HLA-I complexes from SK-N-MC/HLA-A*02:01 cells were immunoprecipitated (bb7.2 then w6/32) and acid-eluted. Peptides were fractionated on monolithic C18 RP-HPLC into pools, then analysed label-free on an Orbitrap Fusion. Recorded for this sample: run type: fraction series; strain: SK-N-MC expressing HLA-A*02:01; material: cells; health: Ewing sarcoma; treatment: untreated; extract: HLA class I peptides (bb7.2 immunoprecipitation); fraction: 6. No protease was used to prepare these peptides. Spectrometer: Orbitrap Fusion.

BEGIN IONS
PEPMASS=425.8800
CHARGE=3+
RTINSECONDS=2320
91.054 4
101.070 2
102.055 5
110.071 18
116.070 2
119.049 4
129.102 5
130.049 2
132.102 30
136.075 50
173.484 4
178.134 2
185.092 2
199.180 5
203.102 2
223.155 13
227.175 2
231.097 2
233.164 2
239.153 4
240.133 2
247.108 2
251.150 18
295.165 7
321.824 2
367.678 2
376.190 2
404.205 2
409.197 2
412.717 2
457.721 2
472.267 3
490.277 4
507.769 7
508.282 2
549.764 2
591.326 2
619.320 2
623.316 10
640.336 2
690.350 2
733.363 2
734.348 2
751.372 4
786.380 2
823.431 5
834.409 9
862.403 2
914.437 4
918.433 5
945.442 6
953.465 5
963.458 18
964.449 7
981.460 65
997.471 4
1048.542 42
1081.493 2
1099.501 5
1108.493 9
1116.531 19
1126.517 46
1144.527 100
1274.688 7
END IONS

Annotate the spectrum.
y_1: 132.102
y_2: 295.165
b_2: 251.150
b_4: 508.282
b_5: 623.316
b_6: 751.372
b_6++: 376.190
b_8: 981.460
b_9: 1144.527
b_4-H2O: 490.277
b_6-H2O: 733.363
b_6-NH3: 734.348
b_6-NH3++: 367.678
b_7-H2O: 834.409
b_8-H2O: 963.458
b_9-H2O: 1126.517
a_2: 223.155
a_8: 953.465
a_9: 1116.531
internal-TE-CO: 203.102
internal-TE: 231.097
imm(Q): 101.070
imm(E): 102.055
imm(H): 110.071
imm(Y): 136.075

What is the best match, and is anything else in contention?
- HLKEDQTEYL: 99%

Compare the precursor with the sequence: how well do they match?
We calculate m/z 425.8787, so the error is +3.0 ppm.